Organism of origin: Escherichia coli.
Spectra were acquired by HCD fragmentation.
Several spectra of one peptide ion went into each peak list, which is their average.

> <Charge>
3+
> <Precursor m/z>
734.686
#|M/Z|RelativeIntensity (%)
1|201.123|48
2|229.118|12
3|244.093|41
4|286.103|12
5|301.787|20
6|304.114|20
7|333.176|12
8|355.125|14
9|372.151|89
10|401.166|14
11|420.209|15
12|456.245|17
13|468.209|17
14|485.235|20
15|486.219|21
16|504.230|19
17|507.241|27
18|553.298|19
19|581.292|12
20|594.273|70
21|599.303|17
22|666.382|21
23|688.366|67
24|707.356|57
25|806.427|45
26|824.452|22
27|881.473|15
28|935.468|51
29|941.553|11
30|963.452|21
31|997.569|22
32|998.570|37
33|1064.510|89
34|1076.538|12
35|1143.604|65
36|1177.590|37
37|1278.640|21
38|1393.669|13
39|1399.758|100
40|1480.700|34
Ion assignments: y3 333.176, y4 420.209, y5 507.241, y6 594.273, y7 707.356, y8 806.427, y9 935.468, y10 1064.510, y11 1177.590, y12 1278.640, y13 1393.669, y14 1480.700, b9-H2O 2+ 504.230, int(SDT-H2O) 286.103, int(SDT) 304.114
Ranking:
- AELKS[Phospho]LSDTLEEVLSSSGEK: favoured
- AELKSLS[Phospho]DTLEEVLSSSGEK: outside chance
Source protein: Uncharacterized protein YqjD (yqjD, P64581) | Residues: 12-31 | Protein's organism: Escherichia coli